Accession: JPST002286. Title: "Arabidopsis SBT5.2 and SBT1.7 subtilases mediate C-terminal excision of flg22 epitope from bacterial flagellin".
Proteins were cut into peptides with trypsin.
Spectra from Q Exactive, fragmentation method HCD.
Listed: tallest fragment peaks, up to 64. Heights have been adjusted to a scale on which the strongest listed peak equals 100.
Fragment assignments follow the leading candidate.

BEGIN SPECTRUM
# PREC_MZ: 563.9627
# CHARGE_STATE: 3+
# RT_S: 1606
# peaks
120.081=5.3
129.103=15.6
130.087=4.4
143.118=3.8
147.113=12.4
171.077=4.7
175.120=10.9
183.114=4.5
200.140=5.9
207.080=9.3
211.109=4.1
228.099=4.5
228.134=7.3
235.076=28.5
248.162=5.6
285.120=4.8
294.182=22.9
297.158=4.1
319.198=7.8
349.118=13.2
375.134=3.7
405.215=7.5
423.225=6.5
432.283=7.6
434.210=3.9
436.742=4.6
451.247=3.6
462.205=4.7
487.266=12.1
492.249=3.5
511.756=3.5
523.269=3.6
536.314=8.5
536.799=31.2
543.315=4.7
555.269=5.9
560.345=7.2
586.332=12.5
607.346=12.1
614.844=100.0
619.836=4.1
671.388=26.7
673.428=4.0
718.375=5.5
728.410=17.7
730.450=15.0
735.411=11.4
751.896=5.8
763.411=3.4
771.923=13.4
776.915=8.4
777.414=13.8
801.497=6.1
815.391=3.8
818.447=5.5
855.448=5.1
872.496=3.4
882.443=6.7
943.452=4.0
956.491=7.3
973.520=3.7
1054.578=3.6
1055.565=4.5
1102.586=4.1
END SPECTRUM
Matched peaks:
175.12: y1 +R
436.74: y8²⁺
973.52: y9 +T
487.27: y9²⁺
536.80: y10²⁺ +V
586.33: y11²⁺ +V
614.84: y12²⁺ +G
671.39: y13²⁺ +I
728.41: y14²⁺ +N
771.92: y15²⁺ +S
235.08: b2 +M[+15.9949]S
349.12: b3 +N
462.21: b4 +I
855.45: y8-NH3
956.49: y9-NH3
1054.58: y10-H2O
1055.57: y10-NH3
763.41: y15-NH3²⁺
171.08: b2-CH4SO
285.12: b3-CH4SO
207.08: a2
434.21: a4
200.14: internal-NI-CO
228.13: internal-NI
ID: M[+15.9949]SNIGVVTGANGEIRR (0.99)
Precursor mass error: +2.1 ppm; Explained intensity: 55%; Backbone bonds with an ion: 9 of 15; Neutral mass: 1688.866 Da; Order not fixed by the main ion series: G9-R15
Likely interfering peptide: SGTM[+15.9949]QALEFK/2 at m/z 564.27, with y1 147.11, y2 294.18, y3 423.23, y4 536.31, y5 607.35, y6 735.41, y7 882.44